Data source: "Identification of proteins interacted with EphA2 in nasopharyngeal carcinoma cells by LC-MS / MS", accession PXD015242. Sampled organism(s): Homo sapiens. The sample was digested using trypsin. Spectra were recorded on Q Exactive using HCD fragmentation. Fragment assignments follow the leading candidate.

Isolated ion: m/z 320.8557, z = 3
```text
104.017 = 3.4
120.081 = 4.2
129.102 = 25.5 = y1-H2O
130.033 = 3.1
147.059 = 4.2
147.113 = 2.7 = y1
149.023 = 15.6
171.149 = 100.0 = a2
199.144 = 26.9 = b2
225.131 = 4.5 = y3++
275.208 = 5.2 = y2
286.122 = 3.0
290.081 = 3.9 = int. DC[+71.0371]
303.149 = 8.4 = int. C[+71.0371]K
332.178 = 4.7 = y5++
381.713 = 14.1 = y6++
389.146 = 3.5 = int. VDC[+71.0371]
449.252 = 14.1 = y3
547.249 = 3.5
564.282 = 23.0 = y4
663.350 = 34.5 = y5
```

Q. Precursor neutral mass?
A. The calculation (m/z − 1.00728) × 3 returns 959.545 Da.

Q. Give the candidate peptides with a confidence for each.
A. VVVVDC[+71.0371]KK
How sure: 90%

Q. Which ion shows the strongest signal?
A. m/z 171.149 is assigned as a2, that is, the first 2 residues (VV), charge 1+, minus CO.